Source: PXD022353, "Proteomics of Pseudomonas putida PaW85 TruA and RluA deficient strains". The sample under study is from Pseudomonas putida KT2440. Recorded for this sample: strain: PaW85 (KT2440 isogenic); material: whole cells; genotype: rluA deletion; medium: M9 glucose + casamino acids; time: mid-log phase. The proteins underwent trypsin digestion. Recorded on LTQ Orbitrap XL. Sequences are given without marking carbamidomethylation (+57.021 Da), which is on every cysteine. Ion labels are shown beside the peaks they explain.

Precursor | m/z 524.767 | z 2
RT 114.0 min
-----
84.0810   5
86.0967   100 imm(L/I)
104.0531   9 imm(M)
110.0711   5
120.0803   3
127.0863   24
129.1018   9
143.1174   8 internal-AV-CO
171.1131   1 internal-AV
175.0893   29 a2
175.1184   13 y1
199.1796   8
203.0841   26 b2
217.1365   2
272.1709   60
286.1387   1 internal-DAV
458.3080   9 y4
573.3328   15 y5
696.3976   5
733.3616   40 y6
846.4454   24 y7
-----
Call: AMICDAVLR
How sure: 99%
Alternative assignments: none found
PTMs: only the fixed ones
Elemental formula: C43H77N13O13S2
Explained intensity: 69%
Cleavages seen: 5 of 8
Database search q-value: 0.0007
Neutral mass: 1047.519 Da
Stretches of unproven order: A1-M2, A6-L8